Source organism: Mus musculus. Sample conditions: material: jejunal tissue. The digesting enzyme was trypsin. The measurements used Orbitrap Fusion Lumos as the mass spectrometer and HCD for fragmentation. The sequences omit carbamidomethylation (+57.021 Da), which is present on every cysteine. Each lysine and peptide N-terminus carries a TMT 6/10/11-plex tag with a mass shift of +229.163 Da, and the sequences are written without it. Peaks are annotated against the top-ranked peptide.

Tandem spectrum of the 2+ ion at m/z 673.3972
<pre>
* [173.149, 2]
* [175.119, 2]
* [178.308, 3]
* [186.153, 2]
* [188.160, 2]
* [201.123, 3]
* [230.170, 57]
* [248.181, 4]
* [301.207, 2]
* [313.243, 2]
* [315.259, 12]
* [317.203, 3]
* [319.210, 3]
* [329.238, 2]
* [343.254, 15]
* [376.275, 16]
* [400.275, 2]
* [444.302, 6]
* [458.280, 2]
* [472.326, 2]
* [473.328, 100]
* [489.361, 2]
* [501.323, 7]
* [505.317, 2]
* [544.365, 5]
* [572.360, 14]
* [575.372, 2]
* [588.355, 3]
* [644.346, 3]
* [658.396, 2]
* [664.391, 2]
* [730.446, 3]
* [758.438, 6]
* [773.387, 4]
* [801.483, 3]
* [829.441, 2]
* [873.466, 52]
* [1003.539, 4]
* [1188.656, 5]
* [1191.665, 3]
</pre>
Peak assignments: 376.275 = y1 | 473.328 = y2 | 588.355 = y3 | 1003.539 = y7 | 343.254 = b1 | 444.302 = b2 | 501.323 = b3 | 572.360 = b4 | 758.438 = b5 | 873.466 = b6 | 315.259 = a1 | 544.365 = a4 | 730.446 = a5 | 664.391 = precursor-H2O++ | 230.170 = cleaved tag
Interpretation: LTGAWDPK - 99%
Modified residues: only the fixed ones; Error: -0.7 ppm; Protein: Adenosine deaminase (Ada, P03958); Organism: Mus musculus; Precursor neutral mass: 1344.780 Da; Residues whose order the peaks leave open: none